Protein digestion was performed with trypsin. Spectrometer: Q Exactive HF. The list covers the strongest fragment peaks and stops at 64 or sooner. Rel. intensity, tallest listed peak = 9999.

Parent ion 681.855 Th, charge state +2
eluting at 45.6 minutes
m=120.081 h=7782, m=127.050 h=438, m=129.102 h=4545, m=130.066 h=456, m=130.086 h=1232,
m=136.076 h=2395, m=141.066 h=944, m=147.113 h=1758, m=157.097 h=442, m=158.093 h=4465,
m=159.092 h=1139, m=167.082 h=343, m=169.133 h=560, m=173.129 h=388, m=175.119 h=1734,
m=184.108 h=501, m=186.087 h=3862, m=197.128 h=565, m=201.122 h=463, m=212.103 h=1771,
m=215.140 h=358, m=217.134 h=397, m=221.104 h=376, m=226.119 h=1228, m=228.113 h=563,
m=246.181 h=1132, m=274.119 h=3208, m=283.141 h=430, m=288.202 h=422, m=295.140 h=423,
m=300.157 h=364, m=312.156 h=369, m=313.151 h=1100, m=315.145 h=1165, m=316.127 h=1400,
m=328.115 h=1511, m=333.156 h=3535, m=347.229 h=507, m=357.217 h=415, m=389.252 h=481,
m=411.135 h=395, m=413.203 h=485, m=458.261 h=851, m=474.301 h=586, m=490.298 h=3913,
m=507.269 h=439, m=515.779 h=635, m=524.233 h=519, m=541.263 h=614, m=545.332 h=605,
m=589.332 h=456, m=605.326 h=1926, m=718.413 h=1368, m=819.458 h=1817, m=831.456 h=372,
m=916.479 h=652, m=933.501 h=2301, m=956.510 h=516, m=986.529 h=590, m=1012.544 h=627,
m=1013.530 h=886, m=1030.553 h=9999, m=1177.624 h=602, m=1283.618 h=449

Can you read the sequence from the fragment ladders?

The precursor, m/z 681.855 with charge state 2+, has neutral mass 1361.695 Da.

From the C-terminus, the y series, with water plus one proton (19.018) as its origin:
y1 175.119: +156.101 = R
y2 288.202: +113.083 = L/I
y3 389.252: +101.050 = T
y4 490.298: +101.046 = T
y5 605.326: +115.028 = D
y6 718.413: +113.087 = L/I
y7 819.458: +101.045 = T
y8 933.501: +114.043 = N
y9 1030.553: +97.052 = P
y10 1177.624: +147.071 = F
MH+ exceeds the last y ion by 185.08, corresponding to a gap that could be A + N, or G + Q

For the b series, read from the N-terminus and start from a proton (1.007):
b2 186.087: +185.080 = a gap that could be A + N, or G + Q
b3 333.156: +147.069 = F

These steps get as far as [185.080 Da]FPNTLDTTLR, leaving the gaps open. Each L may be isoleucine.

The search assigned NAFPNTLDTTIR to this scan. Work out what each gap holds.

Gap 185.080 -> NA (185.080)
Whole peptide: calculated 1361.694 Da, measured 1361.695.

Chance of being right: 0.99
Fragment ions: 120.08 = F immonium | 158.09 = a2 | 175.12 = y1 | 184.11 = int(PN-CO) | 186.09 = b2 | 197.13 = int(TL-H2O) | 212.10 = int(PN) | 215.14 = int(TL) | 288.20 = y2 | 295.14 = int(PNT-H2O) | 313.15 = int(PNT) | 315.15 = b3-H2O | 316.13 = b3-NH3 | 333.16 = b3 | 389.25 = y3 | 490.30 = y4 | 507.27 = y9-NH3++ | 515.78 = y9++ | 541.26 = int(PNTLD) | 605.33 = y5 | 718.41 = y6 | 819.46 = y7 | 916.48 = y8-NH3 | 933.50 = y8 | 1012.54 = y9-H2O | 1013.53 = y9-NH3 | 1030.55 = y9 | 1177.62 = y10